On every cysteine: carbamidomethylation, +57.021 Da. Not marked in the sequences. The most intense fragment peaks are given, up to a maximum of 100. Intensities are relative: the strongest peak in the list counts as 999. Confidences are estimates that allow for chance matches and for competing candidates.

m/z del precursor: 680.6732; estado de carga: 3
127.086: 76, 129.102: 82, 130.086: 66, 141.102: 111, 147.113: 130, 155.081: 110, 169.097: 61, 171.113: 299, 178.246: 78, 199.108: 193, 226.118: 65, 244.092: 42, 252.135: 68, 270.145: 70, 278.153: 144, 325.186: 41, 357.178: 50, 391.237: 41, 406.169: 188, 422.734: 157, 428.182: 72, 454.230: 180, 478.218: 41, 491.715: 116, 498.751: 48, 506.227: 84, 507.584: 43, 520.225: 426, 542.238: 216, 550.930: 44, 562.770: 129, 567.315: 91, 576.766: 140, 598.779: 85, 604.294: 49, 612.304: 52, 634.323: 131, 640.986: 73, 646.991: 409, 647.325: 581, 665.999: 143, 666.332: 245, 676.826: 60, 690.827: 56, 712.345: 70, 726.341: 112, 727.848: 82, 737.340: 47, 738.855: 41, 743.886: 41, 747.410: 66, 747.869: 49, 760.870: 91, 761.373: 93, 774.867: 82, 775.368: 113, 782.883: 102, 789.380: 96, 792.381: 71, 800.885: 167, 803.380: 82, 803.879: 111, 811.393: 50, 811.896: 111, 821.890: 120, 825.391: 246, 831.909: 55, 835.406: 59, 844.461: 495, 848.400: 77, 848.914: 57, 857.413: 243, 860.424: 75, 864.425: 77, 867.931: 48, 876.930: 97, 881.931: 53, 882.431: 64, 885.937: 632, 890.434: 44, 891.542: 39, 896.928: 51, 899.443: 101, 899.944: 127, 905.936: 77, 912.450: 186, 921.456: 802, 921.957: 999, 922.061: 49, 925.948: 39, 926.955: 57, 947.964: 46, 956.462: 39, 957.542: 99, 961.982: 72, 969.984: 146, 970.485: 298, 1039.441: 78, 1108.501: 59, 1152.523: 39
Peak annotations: 147.113 [y1 +K], 278.153 [y2 +M], 391.237 [y3 +I], 634.323 [y5 +NE], 747.410 [y6 +I], 844.461 [y7 +P], 422.734 [y7(2+)], 957.542 [y8 +L], 562.770 [y9(2+) +E(+37.95)], 612.304 [y10(2+) +V], 676.826 [y11(2+) +E], 800.885 [y13(2+) +FT], 885.937 [y15(2+) +GL], 921.456 [y16(2+) +A], 969.984 [y17(2+) +P], 646.991 [y17(3+)], 199.108 [b2 +TP], 270.145 [b3 +A], 129.102 [y1-H2O], 130.086 [y1-NH3], 848.914 [y14-NH3(2+)], 876.930 [y15-H2O(2+)], 912.450 [y16-H2O(2+)], 252.135 [b3-H2O], 171.113 [a2], 226.118 [internal PAG], 325.186 [internal PIN], 357.178 [internal INE], 454.230 [internal PINE], 567.315 [internal PINEI], 647.325 [y17(3+) 13C], 921.957 [y16(2+) 13C], 970.485 [y17(2+) 13C]
Candidate: TPAGLFTEVELPINEIMK + a calcium ion in place of two protons (+37.947 Da) (site open) (90%)

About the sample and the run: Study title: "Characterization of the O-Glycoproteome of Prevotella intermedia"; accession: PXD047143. organism=Prevotella intermedia ATCC 25611 = DSM 20706. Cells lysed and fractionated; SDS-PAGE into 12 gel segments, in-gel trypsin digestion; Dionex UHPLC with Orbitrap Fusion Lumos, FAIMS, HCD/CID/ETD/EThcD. Sample details: strain: ATCC 25611. Protease used: trypsin. Data were collected on Orbitrap Fusion Lumos.